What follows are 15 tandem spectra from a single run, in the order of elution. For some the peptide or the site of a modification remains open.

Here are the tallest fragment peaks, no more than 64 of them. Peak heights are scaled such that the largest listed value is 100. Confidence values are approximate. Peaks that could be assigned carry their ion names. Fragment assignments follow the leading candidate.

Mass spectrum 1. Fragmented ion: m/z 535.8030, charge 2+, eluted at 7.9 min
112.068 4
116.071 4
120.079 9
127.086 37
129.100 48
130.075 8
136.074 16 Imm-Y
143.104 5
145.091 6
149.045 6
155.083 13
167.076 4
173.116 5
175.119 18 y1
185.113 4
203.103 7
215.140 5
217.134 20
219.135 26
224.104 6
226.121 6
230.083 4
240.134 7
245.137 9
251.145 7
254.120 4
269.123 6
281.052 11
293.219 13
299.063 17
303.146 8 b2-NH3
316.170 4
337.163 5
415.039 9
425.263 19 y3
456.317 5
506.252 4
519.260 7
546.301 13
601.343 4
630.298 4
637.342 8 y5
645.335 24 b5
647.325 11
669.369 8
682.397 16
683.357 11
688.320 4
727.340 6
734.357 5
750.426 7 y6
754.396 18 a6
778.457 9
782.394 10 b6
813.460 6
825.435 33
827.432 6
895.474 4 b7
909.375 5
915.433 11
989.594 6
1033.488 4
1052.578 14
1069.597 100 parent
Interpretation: YRLPDHLR with an M+1 precursor 98%
Neutral mass: 1069.591 Da (M+1 peak); Residues whose order the peaks leave open: Y1-R2, P4-D5

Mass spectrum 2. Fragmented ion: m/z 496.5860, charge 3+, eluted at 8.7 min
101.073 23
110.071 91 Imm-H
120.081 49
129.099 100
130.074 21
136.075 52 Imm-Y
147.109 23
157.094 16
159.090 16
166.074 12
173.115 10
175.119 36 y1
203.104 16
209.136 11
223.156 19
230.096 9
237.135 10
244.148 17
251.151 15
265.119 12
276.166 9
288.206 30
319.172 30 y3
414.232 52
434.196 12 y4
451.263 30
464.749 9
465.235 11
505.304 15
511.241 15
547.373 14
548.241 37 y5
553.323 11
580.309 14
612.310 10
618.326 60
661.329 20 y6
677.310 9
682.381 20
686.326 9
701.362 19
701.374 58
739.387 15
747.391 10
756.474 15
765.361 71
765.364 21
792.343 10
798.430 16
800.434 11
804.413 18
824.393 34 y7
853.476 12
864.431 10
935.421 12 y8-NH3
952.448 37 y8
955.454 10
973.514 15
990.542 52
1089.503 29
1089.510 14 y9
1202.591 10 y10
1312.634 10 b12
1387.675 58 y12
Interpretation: VGQLHQYLNDSGR with an M+1 precursor 99%
Neutral mass: 1486.736 Da (M+1 peak); Residues whose order the peaks leave open: G2-Q3, S11-G12

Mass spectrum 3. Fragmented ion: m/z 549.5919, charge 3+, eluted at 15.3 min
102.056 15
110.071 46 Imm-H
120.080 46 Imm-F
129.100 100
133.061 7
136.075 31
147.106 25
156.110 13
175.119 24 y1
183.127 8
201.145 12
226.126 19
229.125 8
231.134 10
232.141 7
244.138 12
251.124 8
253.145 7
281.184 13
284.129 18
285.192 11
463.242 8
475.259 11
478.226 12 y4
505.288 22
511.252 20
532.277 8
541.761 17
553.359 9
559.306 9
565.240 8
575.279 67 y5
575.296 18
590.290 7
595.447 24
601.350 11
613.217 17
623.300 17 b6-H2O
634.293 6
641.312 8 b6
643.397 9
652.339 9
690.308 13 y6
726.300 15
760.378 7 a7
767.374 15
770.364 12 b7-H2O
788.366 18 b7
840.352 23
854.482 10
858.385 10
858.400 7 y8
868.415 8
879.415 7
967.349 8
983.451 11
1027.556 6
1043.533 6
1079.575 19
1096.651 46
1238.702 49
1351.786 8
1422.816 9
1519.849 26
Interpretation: PAFHSTFPADPSTDR with an M+1 precursor 90%
Neutral mass: 1645.754 Da (M+1 peak); Residues whose order the peaks leave open: P1-T6, P8-A9, S12-D14

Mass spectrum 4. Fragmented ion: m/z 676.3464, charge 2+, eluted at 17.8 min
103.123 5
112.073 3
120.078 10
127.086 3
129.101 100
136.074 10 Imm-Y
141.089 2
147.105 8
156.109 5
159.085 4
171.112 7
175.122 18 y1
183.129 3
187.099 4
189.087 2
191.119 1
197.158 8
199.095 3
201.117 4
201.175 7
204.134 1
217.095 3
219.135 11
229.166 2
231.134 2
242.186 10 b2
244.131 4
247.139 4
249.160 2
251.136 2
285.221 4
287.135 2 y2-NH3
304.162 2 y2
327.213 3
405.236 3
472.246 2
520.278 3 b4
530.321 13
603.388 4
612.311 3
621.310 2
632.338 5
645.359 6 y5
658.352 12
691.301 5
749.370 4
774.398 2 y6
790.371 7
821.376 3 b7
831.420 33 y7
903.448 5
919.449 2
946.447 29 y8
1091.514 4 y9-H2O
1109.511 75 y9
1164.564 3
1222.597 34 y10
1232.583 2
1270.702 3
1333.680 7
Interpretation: KLYDGEDIIER with an M+1 precursor 99%
Neutral mass: 1350.678 Da (M+1 peak); Residues whose order the peaks leave open: none

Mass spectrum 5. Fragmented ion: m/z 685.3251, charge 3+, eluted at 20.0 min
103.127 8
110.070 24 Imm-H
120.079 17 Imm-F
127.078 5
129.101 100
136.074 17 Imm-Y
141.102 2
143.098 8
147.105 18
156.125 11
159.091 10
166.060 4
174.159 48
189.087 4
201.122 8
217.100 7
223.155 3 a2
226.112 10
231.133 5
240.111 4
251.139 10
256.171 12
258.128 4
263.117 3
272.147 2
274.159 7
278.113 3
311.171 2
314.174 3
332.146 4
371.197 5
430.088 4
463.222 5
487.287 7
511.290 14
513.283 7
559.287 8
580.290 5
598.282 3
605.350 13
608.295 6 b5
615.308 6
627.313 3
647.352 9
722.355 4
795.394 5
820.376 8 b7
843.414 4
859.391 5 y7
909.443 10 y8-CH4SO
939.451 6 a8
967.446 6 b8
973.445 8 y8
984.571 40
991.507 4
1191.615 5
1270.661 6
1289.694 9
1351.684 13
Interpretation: LHYGHPDFINATYM[+15.9949]TTR with an M+1 precursor 65%
Neutral mass: 2052.953 Da (M+1 peak)

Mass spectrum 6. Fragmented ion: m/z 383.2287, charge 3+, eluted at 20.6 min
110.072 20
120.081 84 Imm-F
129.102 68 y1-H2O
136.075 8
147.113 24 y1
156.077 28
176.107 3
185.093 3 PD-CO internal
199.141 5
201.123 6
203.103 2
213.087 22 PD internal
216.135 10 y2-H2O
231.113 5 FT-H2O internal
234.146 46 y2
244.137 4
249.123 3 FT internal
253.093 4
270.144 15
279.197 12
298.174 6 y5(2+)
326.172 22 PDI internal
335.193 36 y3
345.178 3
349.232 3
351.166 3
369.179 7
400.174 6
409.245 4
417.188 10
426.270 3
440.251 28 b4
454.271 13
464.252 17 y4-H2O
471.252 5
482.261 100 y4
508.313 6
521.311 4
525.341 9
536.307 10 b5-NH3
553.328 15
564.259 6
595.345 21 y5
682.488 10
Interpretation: VKPDILFTSK 99%
Precursor error: -0.5 ppm; Neutral mass: 1146.664 Da; Residues whose order the peaks leave open: V1-D4

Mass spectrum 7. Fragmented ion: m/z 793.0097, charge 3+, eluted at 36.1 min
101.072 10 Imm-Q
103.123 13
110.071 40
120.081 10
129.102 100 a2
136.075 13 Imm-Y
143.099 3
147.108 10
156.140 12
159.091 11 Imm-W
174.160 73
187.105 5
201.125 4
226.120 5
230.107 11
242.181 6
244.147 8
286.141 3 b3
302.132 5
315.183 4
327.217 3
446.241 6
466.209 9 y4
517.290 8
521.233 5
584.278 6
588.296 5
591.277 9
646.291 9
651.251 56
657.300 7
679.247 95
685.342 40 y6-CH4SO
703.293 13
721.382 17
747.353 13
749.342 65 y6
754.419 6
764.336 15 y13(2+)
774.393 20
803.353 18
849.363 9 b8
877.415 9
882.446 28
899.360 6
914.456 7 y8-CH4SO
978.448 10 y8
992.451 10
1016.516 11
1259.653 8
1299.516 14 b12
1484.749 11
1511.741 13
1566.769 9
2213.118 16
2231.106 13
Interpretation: VGEDPSTYYGDDVTQPWGSM[+15.9949]R with an M+1 precursor 90%
Neutral mass: 2376.007 Da (M+1 peak); Residues whose order the peaks leave open: V1-E3, D4-Y8, Y9-D12, T14-Q15, P16-W17, G18-R21

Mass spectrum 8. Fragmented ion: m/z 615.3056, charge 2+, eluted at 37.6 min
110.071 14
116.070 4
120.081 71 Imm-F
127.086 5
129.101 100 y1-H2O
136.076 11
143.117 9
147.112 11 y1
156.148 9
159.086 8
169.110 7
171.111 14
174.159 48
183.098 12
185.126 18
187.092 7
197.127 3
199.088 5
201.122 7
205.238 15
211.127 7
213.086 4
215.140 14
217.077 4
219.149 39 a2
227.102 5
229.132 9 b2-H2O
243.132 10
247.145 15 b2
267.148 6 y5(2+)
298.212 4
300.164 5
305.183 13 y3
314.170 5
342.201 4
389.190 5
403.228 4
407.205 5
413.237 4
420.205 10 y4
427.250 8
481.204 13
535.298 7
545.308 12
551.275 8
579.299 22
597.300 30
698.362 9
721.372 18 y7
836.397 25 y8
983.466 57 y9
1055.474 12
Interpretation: VFFDTSIN[+0.9840]GTK 98%
Precursor error: -0.7 ppm; Neutral mass: 1228.597 Da; Residues whose order the peaks leave open: V1-F2, T5-S6, G9-T10

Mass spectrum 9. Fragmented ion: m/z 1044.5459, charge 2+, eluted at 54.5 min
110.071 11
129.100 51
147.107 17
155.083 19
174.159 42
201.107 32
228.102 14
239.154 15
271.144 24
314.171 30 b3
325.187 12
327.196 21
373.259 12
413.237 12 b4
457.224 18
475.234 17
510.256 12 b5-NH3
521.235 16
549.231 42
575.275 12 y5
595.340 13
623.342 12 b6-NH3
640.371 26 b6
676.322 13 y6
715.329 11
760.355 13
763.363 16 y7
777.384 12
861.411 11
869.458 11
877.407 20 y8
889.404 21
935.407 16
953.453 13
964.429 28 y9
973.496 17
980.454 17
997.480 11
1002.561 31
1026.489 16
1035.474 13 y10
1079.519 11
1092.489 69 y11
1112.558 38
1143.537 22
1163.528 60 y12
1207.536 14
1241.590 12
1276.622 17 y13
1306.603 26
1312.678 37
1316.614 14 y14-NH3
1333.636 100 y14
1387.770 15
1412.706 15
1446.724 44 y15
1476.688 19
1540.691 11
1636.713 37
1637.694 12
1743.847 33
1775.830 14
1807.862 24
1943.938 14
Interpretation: AELVNLIGLAGASNSTGDQQK with an M+2 precursor 99%
Neutral mass: 2087.077 Da (M+2 peak); Residues whose order the peaks leave open: A1-L3, N5-L6, G17-K21

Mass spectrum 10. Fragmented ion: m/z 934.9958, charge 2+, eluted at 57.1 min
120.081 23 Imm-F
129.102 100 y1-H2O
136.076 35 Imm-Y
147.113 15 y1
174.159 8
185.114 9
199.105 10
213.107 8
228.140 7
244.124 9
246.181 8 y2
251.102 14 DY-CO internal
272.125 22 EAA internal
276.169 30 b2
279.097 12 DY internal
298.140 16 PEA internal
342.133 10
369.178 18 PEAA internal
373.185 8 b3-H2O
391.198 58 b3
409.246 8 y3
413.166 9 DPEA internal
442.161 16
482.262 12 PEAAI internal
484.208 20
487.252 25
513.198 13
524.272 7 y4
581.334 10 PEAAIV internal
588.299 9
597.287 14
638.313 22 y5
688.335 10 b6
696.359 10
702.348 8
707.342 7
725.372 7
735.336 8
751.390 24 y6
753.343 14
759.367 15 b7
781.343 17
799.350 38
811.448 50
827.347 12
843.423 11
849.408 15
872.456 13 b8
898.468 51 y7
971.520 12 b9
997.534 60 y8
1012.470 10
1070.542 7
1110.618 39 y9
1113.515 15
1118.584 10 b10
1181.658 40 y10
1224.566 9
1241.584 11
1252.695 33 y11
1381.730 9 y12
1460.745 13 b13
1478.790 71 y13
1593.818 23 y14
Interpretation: FKDPEAAIVFINDYVK 99%
Precursor error: +2.7 ppm; Neutral mass: 1867.977 Da; Residues whose order the peaks leave open: F1-K2

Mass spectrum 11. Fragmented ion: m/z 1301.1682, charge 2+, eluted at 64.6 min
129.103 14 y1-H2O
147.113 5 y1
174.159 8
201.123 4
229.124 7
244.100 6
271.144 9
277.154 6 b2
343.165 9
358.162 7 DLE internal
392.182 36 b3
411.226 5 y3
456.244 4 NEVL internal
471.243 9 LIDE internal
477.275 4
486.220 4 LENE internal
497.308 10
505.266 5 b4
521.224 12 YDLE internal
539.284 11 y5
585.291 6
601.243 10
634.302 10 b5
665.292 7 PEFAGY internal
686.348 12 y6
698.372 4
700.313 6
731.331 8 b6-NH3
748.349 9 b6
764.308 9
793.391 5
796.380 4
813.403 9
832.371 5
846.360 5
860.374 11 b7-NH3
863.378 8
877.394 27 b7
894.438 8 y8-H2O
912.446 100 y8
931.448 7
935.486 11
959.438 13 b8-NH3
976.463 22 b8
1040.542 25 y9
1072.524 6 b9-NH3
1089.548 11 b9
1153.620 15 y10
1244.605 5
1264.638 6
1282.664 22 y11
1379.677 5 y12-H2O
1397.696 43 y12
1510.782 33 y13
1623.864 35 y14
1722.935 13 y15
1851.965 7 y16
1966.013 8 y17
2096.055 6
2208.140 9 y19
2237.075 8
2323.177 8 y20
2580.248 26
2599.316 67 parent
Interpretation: IYDLENEVLIDELKPEFAGYTK with an M+2 precursor 99%
Neutral mass: 2600.322 Da (M+2 peak); Residues whose order the peaks leave open: I1-Y2, P15-E16, A18-G19, Y20-T21

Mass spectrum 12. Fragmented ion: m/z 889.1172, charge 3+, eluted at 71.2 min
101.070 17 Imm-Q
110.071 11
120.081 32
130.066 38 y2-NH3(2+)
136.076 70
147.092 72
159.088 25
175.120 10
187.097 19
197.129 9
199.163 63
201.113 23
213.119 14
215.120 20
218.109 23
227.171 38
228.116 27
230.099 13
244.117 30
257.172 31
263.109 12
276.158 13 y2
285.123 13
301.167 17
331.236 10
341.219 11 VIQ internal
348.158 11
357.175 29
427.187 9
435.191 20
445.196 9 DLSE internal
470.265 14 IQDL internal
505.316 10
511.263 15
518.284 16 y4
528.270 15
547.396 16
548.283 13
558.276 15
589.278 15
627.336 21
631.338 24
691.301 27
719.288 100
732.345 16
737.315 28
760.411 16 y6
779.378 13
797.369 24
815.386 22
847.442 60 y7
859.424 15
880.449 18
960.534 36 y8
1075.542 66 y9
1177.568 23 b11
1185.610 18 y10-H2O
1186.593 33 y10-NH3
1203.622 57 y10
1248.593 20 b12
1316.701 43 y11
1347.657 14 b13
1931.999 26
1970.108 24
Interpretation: ILSTLSNADM[+15.9949]DAVIQDLSEIEIEK with an M+2 precursor 90%
Neutral mass: 2664.330 Da (M+2 peak); Residues whose order the peaks leave open: I1-D11, E19-I20, E21-I22, E23-K24

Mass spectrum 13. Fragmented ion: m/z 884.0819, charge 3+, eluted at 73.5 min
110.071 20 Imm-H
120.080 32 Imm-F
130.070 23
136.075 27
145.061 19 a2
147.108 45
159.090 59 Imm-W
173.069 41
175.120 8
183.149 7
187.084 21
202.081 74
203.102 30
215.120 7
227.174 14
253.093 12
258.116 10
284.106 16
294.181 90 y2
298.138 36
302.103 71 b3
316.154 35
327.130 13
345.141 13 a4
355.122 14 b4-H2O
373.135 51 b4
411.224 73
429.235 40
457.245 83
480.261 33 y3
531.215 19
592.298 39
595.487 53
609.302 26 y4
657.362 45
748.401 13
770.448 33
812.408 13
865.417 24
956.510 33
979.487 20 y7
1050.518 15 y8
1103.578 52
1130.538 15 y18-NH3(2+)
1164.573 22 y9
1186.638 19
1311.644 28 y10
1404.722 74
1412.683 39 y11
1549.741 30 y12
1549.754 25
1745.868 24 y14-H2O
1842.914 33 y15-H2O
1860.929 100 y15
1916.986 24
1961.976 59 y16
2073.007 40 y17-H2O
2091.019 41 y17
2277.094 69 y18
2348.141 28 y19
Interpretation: N[+0.9840]GEAWETPLTHTFNAEQIEWFK with an M+1 precursor 90%
Neutral mass: 2649.224 Da (M+1 peak); Residues whose order the peaks leave open: N1-E3, P8-T10, E16-I18, F21-K22

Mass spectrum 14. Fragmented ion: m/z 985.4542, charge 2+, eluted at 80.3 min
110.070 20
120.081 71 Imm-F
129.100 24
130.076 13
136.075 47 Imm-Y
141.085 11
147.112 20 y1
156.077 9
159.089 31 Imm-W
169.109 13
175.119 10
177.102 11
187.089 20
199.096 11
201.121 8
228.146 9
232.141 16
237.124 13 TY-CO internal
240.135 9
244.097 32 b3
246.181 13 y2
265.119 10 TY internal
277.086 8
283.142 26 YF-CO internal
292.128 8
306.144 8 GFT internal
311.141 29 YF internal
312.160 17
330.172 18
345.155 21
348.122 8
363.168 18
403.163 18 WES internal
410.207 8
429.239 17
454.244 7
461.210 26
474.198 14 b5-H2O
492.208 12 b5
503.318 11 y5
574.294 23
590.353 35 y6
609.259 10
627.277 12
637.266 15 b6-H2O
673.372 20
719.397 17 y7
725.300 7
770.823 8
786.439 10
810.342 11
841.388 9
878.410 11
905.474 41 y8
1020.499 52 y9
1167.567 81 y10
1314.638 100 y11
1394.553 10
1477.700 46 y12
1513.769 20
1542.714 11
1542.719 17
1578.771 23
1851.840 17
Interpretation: ADGFTYFFDWESGSLVK with an M+1 precursor 99%
Neutral mass: 1968.894 Da (M+1 peak); Residues whose order the peaks leave open: A1-G3, F4-T5, G13-L15

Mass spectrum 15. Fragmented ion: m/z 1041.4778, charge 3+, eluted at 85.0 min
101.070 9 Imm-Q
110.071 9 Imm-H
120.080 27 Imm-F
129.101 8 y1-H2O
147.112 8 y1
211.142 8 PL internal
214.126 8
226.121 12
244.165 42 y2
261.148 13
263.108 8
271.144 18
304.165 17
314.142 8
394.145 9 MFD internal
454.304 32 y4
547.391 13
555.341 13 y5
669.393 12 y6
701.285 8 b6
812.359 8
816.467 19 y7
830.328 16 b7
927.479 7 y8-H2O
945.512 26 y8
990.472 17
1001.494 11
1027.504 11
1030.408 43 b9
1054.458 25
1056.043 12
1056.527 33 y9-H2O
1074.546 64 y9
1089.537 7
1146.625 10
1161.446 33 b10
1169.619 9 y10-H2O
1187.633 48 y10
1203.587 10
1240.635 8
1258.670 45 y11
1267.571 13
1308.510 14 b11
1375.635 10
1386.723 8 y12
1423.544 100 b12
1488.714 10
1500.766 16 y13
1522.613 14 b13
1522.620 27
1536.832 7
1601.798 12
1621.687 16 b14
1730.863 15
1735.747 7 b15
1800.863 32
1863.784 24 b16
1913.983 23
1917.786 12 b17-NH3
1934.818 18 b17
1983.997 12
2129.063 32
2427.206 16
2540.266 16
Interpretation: SEFAEHEAEMFDVVNQAIEEFNTPLPK with an M+1 precursor 90%
Neutral mass: 3121.412 Da (M+1 peak); Residues whose order the peaks leave open: S1-H6, A8-E9, P24-L25

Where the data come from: Peptides were generated by digestion with trypsin.